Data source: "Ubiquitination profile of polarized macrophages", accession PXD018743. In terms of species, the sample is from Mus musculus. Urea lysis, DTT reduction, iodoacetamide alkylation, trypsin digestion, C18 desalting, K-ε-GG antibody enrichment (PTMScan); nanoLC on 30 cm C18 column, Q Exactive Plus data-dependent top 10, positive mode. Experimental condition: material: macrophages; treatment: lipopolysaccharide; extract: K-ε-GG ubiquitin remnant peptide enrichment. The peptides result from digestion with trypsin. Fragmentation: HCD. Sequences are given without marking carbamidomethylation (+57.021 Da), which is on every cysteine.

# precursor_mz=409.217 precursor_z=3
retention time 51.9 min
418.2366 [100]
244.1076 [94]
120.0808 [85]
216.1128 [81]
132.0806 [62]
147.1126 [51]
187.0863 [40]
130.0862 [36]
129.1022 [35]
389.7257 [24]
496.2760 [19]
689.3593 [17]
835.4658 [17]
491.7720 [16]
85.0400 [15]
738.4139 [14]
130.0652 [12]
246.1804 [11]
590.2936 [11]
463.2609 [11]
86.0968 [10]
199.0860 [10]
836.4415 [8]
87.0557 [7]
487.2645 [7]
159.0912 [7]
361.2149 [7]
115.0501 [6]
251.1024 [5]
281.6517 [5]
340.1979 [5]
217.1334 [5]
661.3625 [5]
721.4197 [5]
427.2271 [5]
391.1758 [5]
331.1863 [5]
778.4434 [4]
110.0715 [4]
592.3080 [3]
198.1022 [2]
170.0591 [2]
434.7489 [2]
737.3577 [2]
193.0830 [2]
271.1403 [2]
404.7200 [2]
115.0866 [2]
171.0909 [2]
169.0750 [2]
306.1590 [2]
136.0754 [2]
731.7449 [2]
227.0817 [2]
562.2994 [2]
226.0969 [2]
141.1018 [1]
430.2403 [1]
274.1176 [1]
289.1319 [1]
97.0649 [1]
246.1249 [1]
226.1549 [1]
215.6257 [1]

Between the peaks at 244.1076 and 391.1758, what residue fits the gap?
The difference is 147.0682, which corresponds to phenylalanine (F), residue mass 147.0684.

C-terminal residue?
Lysine (K).

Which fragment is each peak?
147.11: y1, 246.18: y2, 496.28: y4, 738.41: y5, 835.47: y6, 418.24: y6^2+, 491.77: y7^2+, 244.11: b2, 391.18: b3, 129.10: y1-H2O, 130.09: y1-NH3, 226.10: b2-H2O, 216.11: a2, 251.10: SY internal, 340.20: PK(gg) internal, 427.23: PK(gg)S internal, 487.26: FPK(gg) internal, 590.29: PK(gg)SY internal, 592.31: K(gg)SYV internal, 689.36: PK(gg)SYV internal, 120.08: immonium F, 136.08: immonium Y, 159.09: immonium W

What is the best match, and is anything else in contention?
GWFPK(gg)SYVK - 0.98

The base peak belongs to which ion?
m/z 418.2366 is y6^2+: the last 6 residues (PKSYVK), charge 2+.

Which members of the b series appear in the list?
b2 and b3.